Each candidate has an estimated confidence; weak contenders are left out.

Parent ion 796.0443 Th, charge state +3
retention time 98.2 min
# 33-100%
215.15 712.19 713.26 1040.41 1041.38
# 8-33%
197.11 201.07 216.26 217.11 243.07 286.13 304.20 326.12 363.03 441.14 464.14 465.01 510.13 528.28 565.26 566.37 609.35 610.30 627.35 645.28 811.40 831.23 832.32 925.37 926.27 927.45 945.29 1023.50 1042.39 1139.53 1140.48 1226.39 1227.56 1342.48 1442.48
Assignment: EITDSVADITDSVDNVFTTSEK - confident
Formula: C100H160N24O43
Calculated monoisotopic mass: 2385.1071 Da
Matched intensity: 74%
Cleavages seen: 13 of 21
Protein's organism: Filifactor alocis
Measured neutral mass: 2385.111 Da
Order not fixed by the main ion series: E1-I2, T3-V6, A7-D8, T10-D11, S20-K22
Peak annotations:
y6: 712.19
y9: 1040.41
y9 M+1: 1041.38
y6 M+1: 713.26
a2: 215.15
y5: 565.26
y4: 464.14
b2: 243.07
y7: 811.40
y13: 1442.48
y10: 1139.53
b6-H2O: 627.35
b8: 831.23
y8: 925.37
b5-H2O: 528.28
y10 M+1: 1140.48
b4-H2O: 441.14
y3: 363.03
y11: 1226.39
b3-H2O: 326.12
b8 M+1: 832.32
y9-NH3: 1023.50
b6: 645.28
y5 M+1: 566.37

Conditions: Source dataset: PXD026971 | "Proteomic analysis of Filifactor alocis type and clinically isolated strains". The origin of the sample is Filifactor alocis. Recorded for this sample: material: cells; medium: fastidious anaerobe agar; time: 3 days; extract: tryptic digest (PreOmics iST). The proteins underwent trypsin digestion. Acquisition details: instrument Orbitrap Fusion, fragmentation HCD. Expect fragment mass errors of up to 0.5 m/z.